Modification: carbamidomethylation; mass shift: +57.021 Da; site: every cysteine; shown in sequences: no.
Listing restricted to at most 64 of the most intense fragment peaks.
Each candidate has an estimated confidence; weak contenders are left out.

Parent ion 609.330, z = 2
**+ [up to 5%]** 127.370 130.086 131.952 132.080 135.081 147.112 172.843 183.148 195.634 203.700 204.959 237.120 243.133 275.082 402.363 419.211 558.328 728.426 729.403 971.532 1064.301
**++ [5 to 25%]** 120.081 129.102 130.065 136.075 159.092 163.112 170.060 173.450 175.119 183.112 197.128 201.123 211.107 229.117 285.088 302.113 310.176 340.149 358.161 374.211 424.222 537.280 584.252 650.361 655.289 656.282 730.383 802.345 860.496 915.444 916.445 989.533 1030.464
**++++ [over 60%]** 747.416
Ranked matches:
  EVELPLTNFR (confidence 0.99)
PTMs: none; Formula: C55H88N14O17; Matched intensity: 51%; Backbone bonds with an ion: 6 of 9; Residues the ladder does not order: E1-V2, T7-F9
Peak assignments: 120.08 Imm-F, 175.12 y1, 201.12 a2, 211.11 b2-18, 229.12 b2, 243.13 internal EL, 340.15 b3-18, 358.16 b3, 374.21 y6(2+), 537.28 y4, 650.36 y5, 729.40 y6-18, 730.38 y6-17, 747.42 y6, 860.50 y7, 971.53 y8-18, 989.53 y8
Likely co-fragmented peptide: WDLFACNYK/2 at m/z 608.78, with 147.11 y1, 302.11 b2, 310.18 y2, 424.22 y3, 584.25 y4, 655.29 y5, 915.44 y7, 1030.46 y8

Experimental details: Material from Homo sapiens was analysed. Sample conditions: strain: HEK293T; material: cells; genotype: 3x-FLAG empty vector; treatment: anti-FLAG pull-down; extract: anti-FLAG immunoprecipitation. Proteolysis: trypsin. MS instrument: Orbitrap Fusion | fragmentation: HCD.